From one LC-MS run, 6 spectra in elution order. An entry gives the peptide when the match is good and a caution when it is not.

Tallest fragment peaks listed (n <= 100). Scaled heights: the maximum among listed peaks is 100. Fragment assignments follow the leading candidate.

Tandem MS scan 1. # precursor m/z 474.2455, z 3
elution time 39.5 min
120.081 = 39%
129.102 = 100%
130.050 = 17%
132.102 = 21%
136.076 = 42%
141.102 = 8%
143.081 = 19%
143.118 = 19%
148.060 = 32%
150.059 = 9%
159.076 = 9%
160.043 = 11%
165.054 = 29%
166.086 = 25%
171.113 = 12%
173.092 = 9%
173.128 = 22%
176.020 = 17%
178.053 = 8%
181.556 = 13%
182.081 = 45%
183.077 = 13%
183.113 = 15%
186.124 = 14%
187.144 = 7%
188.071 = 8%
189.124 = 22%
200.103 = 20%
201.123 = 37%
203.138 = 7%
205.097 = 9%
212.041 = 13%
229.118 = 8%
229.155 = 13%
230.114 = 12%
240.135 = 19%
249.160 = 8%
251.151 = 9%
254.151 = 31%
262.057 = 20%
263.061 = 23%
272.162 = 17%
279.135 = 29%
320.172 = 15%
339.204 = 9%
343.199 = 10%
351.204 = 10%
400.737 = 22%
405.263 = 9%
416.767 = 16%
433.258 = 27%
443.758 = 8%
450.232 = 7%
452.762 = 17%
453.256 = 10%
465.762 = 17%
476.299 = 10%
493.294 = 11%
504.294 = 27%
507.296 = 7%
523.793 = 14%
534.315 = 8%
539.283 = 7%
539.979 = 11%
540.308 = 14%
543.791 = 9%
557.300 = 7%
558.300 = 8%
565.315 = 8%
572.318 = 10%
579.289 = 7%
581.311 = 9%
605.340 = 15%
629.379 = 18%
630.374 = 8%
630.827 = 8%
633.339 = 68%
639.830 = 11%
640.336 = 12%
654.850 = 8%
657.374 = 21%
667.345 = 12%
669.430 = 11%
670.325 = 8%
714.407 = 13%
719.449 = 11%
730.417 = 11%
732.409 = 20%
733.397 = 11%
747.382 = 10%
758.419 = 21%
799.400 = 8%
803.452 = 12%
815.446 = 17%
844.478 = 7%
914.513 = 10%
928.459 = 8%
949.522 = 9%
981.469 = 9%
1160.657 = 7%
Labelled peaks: 166.086: y1, 351.204: y3, 639.830: y11^2, 143.081: b2, 200.103: b3, 205.097: y2-H2O, 630.827: y11-H2O^2, 120.081: imm(F), 640.336: y11^2 iso1
Putative peptide: AAGKIHTDFEKGF
How sure: 0.35
Other contenders: nothing close

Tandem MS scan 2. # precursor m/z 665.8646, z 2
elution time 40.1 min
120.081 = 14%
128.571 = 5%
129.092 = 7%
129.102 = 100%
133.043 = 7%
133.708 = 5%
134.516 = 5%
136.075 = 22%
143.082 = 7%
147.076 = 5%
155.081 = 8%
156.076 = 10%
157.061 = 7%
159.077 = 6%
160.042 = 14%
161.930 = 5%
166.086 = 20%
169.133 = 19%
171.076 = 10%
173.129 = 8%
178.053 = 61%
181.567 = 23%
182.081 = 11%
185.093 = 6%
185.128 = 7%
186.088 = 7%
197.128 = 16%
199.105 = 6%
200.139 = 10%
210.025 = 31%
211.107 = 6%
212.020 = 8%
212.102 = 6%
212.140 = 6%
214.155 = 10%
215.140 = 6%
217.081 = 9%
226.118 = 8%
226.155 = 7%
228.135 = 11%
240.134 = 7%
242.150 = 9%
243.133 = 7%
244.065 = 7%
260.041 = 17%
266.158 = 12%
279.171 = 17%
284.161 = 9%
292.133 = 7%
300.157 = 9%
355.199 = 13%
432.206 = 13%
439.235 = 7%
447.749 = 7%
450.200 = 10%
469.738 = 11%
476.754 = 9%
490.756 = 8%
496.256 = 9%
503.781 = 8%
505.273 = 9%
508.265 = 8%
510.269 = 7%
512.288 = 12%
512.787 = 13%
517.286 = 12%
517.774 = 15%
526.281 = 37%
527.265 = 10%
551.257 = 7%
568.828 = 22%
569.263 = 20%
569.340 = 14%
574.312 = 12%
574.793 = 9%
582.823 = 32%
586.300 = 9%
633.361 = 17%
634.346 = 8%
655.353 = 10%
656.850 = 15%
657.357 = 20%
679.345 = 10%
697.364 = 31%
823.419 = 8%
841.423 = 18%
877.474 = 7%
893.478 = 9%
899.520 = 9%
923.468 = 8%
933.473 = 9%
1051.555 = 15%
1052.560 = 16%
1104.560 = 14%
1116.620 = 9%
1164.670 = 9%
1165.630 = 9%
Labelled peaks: 166.086: y1, 279.171: y2, 633.361: y6, 432.206: b4, 569.263: b5, 697.364: b6, 893.478: b8, 490.756: b9^2, 1051.555: b10, 526.281: b10^2, 582.823: b11^2, 212.140: b2-H2O, 300.157: b3-NH3, 551.257: b5-H2O, 679.345: b6-H2O, 517.774: b10-NH3^2, 574.312: b11-NH3^2, 656.850: parent-NH3^2, 284.161: int PVS, 355.199: int PVSA, 120.081: imm(F), 657.357: parent-NH3^2 iso1, 1052.560: b10 iso1
Putative peptide: KTSDHKPVSALF picked at isotope +1
How sure: 0.99
Other contenders: nothing close
PTMs: none; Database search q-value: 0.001; Protein's organism: Homo sapiens

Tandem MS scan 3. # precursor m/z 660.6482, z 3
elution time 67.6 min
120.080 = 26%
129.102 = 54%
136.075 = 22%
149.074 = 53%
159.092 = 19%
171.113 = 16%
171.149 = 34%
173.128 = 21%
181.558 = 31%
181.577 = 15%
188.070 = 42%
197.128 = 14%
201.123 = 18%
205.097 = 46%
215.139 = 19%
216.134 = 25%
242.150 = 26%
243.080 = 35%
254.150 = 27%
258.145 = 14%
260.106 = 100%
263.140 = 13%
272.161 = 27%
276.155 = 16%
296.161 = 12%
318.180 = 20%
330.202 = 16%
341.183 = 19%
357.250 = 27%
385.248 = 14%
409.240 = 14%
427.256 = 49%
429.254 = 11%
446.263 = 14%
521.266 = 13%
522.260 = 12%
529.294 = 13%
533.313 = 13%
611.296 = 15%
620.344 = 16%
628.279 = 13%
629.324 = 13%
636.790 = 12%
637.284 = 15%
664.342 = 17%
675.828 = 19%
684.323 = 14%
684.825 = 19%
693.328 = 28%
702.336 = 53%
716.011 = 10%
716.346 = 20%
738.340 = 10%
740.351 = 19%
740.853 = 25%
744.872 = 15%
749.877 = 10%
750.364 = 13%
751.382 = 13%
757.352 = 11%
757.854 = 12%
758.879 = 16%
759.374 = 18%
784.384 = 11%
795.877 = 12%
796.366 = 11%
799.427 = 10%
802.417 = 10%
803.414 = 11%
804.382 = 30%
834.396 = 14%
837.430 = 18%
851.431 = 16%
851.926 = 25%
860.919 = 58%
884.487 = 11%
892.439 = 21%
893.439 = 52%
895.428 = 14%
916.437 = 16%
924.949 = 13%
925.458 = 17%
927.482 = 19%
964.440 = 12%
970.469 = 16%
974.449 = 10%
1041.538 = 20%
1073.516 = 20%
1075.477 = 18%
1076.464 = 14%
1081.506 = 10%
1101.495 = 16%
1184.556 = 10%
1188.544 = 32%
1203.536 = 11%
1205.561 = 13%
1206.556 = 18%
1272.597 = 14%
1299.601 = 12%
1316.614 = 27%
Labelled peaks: 205.097: y1, 318.180: y2, 533.313: y4, 620.344: y5, 751.382: y6, 675.828: y12^2, 740.351: y13^2, 804.382: y14^2, 860.919: y15^2, 924.949: y16^2, 260.106: b2, 522.260: b9^2, 795.877: y14-NH3^2, 851.926: y15-H2O^2, 916.437: y16-NH3^2, 243.080: b2-NH3, 159.092: imm(W), 740.853: y13^2 iso1, 925.458: y16^2 iso1
Putative peptide: MQLQEARGEGEMSKSLW
How sure: 0.99
Other contenders: nothing close
PTMs: none; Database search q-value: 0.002; Protein's organism: Homo sapiens

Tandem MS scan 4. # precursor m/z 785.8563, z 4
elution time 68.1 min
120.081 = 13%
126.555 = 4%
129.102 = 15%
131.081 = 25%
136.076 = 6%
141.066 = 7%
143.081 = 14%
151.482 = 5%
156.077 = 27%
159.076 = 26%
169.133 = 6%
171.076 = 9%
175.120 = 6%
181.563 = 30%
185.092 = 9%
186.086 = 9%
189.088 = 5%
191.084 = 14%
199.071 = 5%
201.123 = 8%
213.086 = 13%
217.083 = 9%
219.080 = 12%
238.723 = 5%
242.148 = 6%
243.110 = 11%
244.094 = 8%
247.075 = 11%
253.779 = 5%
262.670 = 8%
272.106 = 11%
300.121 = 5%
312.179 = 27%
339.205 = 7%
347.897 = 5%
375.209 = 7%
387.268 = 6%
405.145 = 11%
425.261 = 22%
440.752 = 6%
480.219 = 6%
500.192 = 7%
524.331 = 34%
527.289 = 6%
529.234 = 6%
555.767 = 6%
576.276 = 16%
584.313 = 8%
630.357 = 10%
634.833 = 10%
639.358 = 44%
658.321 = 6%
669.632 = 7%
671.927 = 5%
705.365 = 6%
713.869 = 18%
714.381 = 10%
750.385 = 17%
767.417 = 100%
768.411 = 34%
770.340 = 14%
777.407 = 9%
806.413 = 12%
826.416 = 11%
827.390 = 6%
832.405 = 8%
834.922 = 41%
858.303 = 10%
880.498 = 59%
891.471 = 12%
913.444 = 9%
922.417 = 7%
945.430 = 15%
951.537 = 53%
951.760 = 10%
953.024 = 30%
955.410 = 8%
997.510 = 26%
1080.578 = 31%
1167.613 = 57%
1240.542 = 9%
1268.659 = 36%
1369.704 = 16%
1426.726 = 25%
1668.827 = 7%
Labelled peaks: 156.077: y1, 312.179: y2, 425.261: y3, 524.331: y4, 262.670: y4^2, 639.358: y5, 767.417: y6, 880.498: y7, 440.752: y7^2, 951.537: y8, 1080.578: y9, 1167.613: y10, 584.313: y10^2, 1268.659: y11, 634.833: y11^2, 1369.704: y12, 1426.726: y13, 713.869: y13^2, 806.413: y15^2, 1668.827: y16, 834.922: y16^2, 891.471: y17^2, 997.510: y19^2, 159.076: b2, 405.145: b4, 750.385: y6-NH3, 375.209: y6-H2O^2, 705.365: y13-NH3^2, 826.416: y16-NH3^2, 141.066: b2-H2O, 272.106: b3-H2O, 131.081: a2, 171.076: int TS-H2O, 185.092: int PD-CO, 186.086: int GQ, 189.088: int TS, 191.084: int SM-CO, 199.071: int SE-H2O, 213.086: int PD, 217.083: int SE, 219.080: int SM, 242.148: int IQ, 243.110: int GGQ, 244.094: int NE, 247.075: int MD, 500.192: int NM[Oxidation]HT
Putative peptide: ASMDNENM[Oxidation]HTPDIGGQGTTSEAIQDVIRH
How sure: 0.95
Other contenders: nothing close
PTMs: oxidation on M8; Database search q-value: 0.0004; Protein's organism: Homo sapiens

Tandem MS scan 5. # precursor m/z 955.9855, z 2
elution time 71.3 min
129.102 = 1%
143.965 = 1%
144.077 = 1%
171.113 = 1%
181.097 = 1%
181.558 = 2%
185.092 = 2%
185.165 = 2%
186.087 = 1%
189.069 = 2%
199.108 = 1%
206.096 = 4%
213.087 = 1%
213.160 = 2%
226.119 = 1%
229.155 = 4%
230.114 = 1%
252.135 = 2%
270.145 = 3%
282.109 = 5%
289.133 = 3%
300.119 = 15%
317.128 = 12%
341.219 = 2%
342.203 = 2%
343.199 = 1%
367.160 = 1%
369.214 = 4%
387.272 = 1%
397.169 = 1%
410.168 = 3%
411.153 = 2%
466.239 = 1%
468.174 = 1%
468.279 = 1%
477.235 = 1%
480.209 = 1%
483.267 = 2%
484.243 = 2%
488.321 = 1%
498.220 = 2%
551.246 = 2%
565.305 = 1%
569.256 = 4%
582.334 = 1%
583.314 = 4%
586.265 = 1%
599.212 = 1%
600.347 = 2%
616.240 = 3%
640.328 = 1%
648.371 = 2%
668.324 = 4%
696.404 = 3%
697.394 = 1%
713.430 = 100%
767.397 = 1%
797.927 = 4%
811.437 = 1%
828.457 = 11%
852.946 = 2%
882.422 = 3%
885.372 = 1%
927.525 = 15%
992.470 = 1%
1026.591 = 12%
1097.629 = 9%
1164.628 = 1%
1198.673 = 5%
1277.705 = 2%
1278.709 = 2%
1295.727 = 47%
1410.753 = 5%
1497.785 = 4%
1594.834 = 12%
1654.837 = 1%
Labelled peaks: 387.272: y3, 488.321: y4, 713.430: y6, 828.457: y7, 927.525: y8, 1026.591: y9, 1097.629: y10, 1198.673: y11, 1295.727: y12, 648.371: y12^2, 1410.753: y13, 1497.785: y14, 1594.834: y15, 797.927: y15^2, 189.069: b2, 317.128: b3, 616.240: b6, 885.372: b9, 213.160: y2-H2O, 696.404: y6-NH3, 811.437: y7-NH3, 1277.705: y12-H2O, 1278.709: y12-NH3, 852.946: y16-H2O^2, 599.212: b6-NH3, 289.133: a3, 171.113: int AV, 181.097: int PT-H2O, 185.092: int PS, 186.087: int GQ, 199.108: int PT, 213.087: int DP, 226.119: int QP, 230.114: int QT, 252.135: int PTA-H2O, 270.145: int PTA, 282.109: int PSD-H2O, 300.119: int PSD, 369.214: int PTAV, 397.169: int PSDP, 468.279: int PTAVV, 483.267: int PQTR, 498.220: int PSDPT, 569.256: int PSDPTA, 582.334: int PQTRV
Putative peptide: MGQPSDPTAVVDPQTRVL
How sure: 0.99
Other contenders: nothing close
PTMs: none; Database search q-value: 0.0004; Protein's organism: Homo sapiens

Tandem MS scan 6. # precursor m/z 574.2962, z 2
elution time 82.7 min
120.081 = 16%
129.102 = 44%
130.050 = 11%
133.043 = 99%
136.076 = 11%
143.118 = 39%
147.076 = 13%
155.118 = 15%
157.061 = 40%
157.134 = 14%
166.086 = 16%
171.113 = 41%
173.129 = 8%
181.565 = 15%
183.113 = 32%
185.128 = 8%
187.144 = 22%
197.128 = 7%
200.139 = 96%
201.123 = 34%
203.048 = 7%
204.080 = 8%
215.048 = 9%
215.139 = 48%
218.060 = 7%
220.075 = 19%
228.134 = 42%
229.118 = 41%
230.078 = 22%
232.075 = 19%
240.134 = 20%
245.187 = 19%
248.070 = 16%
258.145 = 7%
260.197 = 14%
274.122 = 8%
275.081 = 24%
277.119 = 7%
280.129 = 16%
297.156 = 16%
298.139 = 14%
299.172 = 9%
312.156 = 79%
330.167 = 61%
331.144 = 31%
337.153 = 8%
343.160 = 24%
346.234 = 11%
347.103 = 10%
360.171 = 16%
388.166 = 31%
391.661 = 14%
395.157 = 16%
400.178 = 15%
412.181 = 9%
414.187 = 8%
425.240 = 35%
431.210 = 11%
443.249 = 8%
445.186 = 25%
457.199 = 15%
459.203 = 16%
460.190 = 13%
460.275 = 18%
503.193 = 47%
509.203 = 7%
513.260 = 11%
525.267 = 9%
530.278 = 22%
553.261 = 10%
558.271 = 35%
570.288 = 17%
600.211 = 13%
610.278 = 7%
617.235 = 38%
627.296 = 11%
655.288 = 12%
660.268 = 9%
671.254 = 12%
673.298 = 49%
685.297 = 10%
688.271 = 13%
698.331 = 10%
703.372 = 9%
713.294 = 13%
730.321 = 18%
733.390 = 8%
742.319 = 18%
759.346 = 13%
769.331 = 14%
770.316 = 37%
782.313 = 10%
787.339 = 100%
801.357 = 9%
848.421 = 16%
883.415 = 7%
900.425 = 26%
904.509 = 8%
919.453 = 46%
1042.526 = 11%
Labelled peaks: 260.197: y2, 460.275: y4, 733.390: y6, 848.421: y7, 919.453: y8, 228.134: b2, 299.172: b3, 443.249: y4-NH3, 200.139: a2, 133.043: imm(C(cam))
Putative peptide: NLADC[Carbamidomethyl]IAEKL picked at isotope +1
How sure: 0.85
Other contenders: nothing close
PTMs: carbamidomethylation on C5; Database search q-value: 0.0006; Protein's organism: Homo sapiens

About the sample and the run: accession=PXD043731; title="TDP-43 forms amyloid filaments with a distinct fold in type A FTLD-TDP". The sample analysed here came from Homo sapiens. The proteins were cleaved with chymotrypsin. Precursors were fragmented using HCD; instrument: Orbitrap Eclipse.